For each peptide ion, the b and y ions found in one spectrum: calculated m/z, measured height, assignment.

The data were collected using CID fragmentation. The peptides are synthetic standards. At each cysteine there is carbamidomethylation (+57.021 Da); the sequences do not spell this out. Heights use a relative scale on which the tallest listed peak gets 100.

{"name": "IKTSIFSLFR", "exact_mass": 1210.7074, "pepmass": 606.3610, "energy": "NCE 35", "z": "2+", "mass": [175.119,242.186,272.179,322.187,335.190,343.234,389.229,391.732,430.266,435.248,435.271,485.771,519.305,522.303,543.350,549.819,669.372,690.419,777.451,782.456,869.488,890.535,970.536,1037.603,1098.631], "h": [1,17,1,3,1,5,1,1,3,3,3,1,1,10,11,31,34,5,2,9,30,2,100,2,1], "ion": ["y1","b2","b5(2+)","y2","y5(2+)","b3","b7(2+)","y6(2+)","b4","y7(2+)","y3","y8(2+)","b9(2+)","y4","b5","y9(2+)","y5","b6","b7","y6","y7","b8","y8","b9","y9"]}

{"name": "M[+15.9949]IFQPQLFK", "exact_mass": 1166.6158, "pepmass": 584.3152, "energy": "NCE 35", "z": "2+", "mass": [261.127,268.166,294.181,407.265,408.195,454.255,510.797,535.324,536.254,632.377,633.307,760.435,761.365,874.449,907.504,1020.588,1021.518], "h": [26,1,9,5,23,4,1,2,22,78,19,27,11,10,100,3,12], "ion": ["b2","y4(2+)","y2","y3","b3","y7(2+)","y8(2+)","y4","b4","y5","b5","y6","b6","b7","y7","y8","b8"]}

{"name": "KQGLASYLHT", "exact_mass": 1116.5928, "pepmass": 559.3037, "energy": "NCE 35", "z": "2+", "mass": [257.124,257.161,293.171,314.182,346.174,370.208,374.703,402.716,427.266,431.227,431.245,495.256,498.303,499.775,533.272,585.336,620.304,691.341,748.399,804.425,861.446,861.483,989.505,998.542], "h": [18,18,1,1,1,4,1,1,5,1,1,8,5,87,13,5,11,15,8,3,100,100,24,1], "ion": ["y2","b2","b6(2+)","b3","y6(2+)","y3","b7(2+)","y7(2+)","b4","y8(2+)","b8(2+)","y9(2+)","b5","b9(2+)","y4","b6","y5","y6","b7","y7","y8","b8","y9","b9"]}

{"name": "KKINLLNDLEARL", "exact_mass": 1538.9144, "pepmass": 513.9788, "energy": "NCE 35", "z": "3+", "mass": [180.124,244.645,257.197,288.203,299.208,301.187,355.750,358.701,359.240,370.281,412.771,415.722,470.285,472.264,484.324,488.283,526.827,528.806,585.828,591.348,597.408,601.367,626.867,642.370,704.917,706.417,710.492,716.394,824.535,830.437,939.562,943.521,1052.646,1056.605,1170.648,1181.689,1283.732], "h": [1,1,1,4,2,6,21,3,40,3,8,12,99,8,4,100,28,1,2,27,16,47,3,3,26,22,21,35,4,63,6,2,1,1,1,1,1], "ion": ["y3(2+)","y4(2+)","b2","y2","b5(2+)","y5(2+)","b6(2+)","y6(2+)","y3","b3","b7(2+)","y7(2+)","b8(2+)","y8(2+)","b4","y4","b9(2+)","y9(2+)","y10(2+)","b10(2+)","b5","y5","b11(2+)","y11(2+)","b12(2+)","y12(2+)","b6","y6","b7","y7","b8","y8","b9","y9","y10","b10","y11"]}

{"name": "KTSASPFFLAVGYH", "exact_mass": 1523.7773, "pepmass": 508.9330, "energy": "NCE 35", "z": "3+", "mass": [156.077,159.095,160.074,230.150,238.119,238.129,273.637,286.656,317.182,319.140,330.179,360.190,376.162,388.219,403.713,433.724,475.230,475.251,477.248,490.266,525.774,525.785,546.267,569.290,572.304,575.319,603.830,604.809,648.325,659.351,685.361,698.848,719.372,806.420,866.441,953.488,979.525,1050.541,1050.562,1206.652], "h": [3,1,1,1,1,1,6,1,1,12,18,2,75,16,18,13,100,100,5,51,54,54,89,1,3,61,12,13,1,20,2,2,16,5,20,1,4,4,4,1], "ion": ["y1","b3(2+)","y2(2+)","b2","y4(2+)","b5(2+)","y5(2+)","b6(2+)","b3","y2","y6(2+)","b7(2+)","y3","b4","y7(2+)","b8(2+)","y4","b5","y8(2+)","b9(2+)","y9(2+)","b10(2+)","y5","y10(2+)","b6","b11(2+)","b12(2+)","y11(2+)","y12(2+)","y6","b13(2+)","y13(2+)","b7","y7","b8","y8","b9","y9","b10","b12"]}